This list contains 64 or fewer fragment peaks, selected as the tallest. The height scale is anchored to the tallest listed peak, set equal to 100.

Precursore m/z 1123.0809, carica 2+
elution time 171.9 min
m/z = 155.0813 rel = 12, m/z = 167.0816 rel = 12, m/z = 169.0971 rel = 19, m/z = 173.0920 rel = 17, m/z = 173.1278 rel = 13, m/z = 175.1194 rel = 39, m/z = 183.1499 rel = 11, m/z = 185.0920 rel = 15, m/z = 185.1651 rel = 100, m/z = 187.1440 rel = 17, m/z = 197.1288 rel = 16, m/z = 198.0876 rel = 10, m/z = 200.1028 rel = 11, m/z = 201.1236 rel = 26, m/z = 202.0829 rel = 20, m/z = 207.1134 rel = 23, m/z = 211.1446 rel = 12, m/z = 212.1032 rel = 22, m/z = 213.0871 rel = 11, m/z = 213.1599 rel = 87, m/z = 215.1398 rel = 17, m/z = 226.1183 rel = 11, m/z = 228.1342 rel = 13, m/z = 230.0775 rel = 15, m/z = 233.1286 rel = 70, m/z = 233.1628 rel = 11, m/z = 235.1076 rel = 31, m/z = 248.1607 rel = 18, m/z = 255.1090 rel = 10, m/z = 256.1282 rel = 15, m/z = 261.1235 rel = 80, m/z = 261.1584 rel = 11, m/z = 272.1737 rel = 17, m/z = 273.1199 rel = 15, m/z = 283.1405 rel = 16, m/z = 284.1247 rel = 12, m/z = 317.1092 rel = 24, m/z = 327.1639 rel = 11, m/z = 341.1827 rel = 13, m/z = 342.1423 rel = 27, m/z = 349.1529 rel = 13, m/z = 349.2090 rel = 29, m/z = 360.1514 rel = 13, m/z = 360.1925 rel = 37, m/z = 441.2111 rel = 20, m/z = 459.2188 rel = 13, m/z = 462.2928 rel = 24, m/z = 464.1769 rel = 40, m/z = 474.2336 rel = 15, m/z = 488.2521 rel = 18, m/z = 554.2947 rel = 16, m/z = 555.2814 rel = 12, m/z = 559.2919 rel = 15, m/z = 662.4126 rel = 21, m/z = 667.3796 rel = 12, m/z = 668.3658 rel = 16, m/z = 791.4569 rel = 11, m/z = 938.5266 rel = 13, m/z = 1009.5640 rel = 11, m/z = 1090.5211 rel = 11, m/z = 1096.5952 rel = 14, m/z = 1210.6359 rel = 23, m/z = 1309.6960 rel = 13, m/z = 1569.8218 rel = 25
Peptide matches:
1. VIFSNDPYVNSAFESLLTTK: firm
Calculated monoisotopic mass: 2244.1314 Da
Species: Chlamydomonas reinhardtii
Observed mass: 2244.147 Da
Order taken from the database: V1-I2, F3-D6, P7-Y8, S15-L16, T19-K20
What each peak is: 185.17 -> a2 | 213.16 -> b2 | 248.16 -> y2 | 255.11 -> internal NSA-18 | 273.12 -> internal NSA | 317.11 -> internal SND | 349.15 -> internal FSN | 349.21 -> y3 | 360.19 -> internal PYV | 462.29 -> y4 | 464.18 -> internal FSND | 474.23 -> internal PYVN | 662.41 -> y6 | 791.46 -> y7 | 938.53 -> y8 | 1009.56 -> y9 | 1096.60 -> y10 | 1210.64 -> y11 | 1309.70 -> y12 | 1569.82 -> y14

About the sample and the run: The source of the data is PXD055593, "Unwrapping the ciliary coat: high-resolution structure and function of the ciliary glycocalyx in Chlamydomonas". Sampled organism(s): Chlamydomonas reinhardtii. The protease here was trypsin. Run on Q Exactive HF, fragmented with HCD.